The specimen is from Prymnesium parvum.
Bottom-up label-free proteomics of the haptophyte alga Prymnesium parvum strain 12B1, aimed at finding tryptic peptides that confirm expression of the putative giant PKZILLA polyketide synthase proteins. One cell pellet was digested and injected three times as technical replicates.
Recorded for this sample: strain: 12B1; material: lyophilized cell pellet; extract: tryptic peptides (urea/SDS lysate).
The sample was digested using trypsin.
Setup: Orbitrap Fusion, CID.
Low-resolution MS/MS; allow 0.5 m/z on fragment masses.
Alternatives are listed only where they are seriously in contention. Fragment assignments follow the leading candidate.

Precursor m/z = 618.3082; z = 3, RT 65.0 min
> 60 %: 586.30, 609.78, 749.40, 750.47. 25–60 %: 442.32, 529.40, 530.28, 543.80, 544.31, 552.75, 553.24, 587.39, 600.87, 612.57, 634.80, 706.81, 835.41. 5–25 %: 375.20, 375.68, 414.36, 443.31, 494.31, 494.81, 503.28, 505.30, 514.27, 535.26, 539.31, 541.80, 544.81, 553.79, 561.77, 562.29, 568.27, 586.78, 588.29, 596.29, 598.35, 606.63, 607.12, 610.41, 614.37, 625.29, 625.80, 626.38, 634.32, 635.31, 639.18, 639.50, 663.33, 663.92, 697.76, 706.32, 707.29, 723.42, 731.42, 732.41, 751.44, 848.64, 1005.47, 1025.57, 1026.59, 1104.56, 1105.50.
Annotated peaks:
| m/z | ion |
|---|---|
| 442.32 | y4 |
| 529.40 | y5 |
| 586.30 | y6 |
| 749.40 | y7 |
| 848.64 | y8 |
| 414.36 | b4 |
| 1005.47 | b11 |
| 503.28 | b11^2 |
| 1104.56 | b12 |
| 552.75 | b12^2 |
| 634.32 | b13^2 |
| 706.81 | b15^2 |
| 568.27 | y6-H2O |
| 731.42 | y7-H2O |
| 543.80 | b12-H2O^2 |
| 625.29 | b13-H2O^2 |
| 443.31 | y4 iso1 |
Proposed peptide: KADVSAGSGMTVYGSPLGR - 90%
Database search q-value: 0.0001
Protein match: Protein kinase domain-containing protein (AB1Y20_012103, A0AB34IQ98)
Protein's organism: Prymnesium parvum
Residues whose order the peaks leave open: K1-V4, S5-T11, P16-R19